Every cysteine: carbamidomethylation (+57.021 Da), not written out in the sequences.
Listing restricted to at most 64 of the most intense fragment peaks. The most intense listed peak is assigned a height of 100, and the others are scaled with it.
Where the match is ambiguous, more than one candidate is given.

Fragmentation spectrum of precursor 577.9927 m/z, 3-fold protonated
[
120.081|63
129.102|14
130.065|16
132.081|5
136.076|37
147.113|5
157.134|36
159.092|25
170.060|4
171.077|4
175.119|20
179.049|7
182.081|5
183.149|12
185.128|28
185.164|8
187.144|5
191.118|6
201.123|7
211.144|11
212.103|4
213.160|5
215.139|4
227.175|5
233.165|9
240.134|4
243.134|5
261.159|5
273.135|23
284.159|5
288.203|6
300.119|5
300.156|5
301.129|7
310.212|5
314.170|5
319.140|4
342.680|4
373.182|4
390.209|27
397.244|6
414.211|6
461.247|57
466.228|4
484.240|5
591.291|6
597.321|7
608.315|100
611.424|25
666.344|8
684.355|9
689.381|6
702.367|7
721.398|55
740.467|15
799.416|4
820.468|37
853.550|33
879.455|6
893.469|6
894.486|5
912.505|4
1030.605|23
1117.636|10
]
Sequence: ALESTISPIVIFATNR
Match probability: 99%
Elemental formula: C78H130N20O24 | Monoisotopic mass: 1730.9567 Da | Precursor error: -0.2 ppm | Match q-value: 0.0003 | From protein: RuvB-like helicase (NEMVEDRAFT_v1g186514, A7S760) | Location: 318-333 | Taxon: Nematostella vectensis | Measured neutral mass: 1730.956 Da | Order taken from the database: A1-L2, S4-I6, T14-N15
Fragment ions:
[
120.081|63 [immonium F]
129.102|14 [?]
130.065|16 [?]
132.081|5 [?]
136.076|37 [?]
147.113|5 [?]
157.134|36 [a2]
159.092|25 [?]
170.060|4 [?]
171.077|4 [?]
175.119|20 [y1]
179.049|7 [?]
182.081|5 [?]
183.149|12 [PI-CO internal]
185.128|28 [b2]
185.164|8 [IV-CO internal]
187.144|5 [TI-CO internal]
191.118|6 [?]
201.123|7 [IS internal]
211.144|11 [PI internal]
212.103|4 [?]
213.160|5 [IV internal]
215.139|4 [TI internal]
227.175|5 [?]
233.165|9 [IF-CO internal]
240.134|4 [?]
243.134|5 [LE internal]
261.159|5 [IF internal]
273.135|23 [?]
284.159|5 [?]
288.203|6 [?]
300.119|5 [?]
300.156|5 [?]
301.129|7 [?]
310.212|5 [PIV internal]
314.170|5 [b3]
319.140|4 [?]
342.680|4 [?]
373.182|4 [y3-NH3]
390.209|27 [y3]
397.244|6 [SPIV internal]
414.211|6 [?]
461.247|57 [y4]
466.228|4 [?]
484.240|5 [b5-H2O]
591.291|6 [y5-NH3]
597.321|7 [b6-H2O]
608.315|100 [y5]
611.424|25 [?]
666.344|8 [?]
684.355|9 [b7-H2O]
689.381|6 [?]
702.367|7 [b7]
721.398|55 [y6]
740.467|15 [?]
799.416|4 [b8]
820.468|37 [y7]
853.550|33 [?]
879.455|6 [?]
893.469|6 [?]
894.486|5 [b9-H2O]
912.505|4 [b9]
1030.605|23 [y9]
1117.636|10 [y10]
]

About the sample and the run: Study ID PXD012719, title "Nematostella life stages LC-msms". The sample derives from Nematostella vectensis. Protein cleavage by trypsin. Data were collected on Q Exactive. Multiply charged fragments may be listed at their singly charged m/z, since the data were charge-deconvoluted.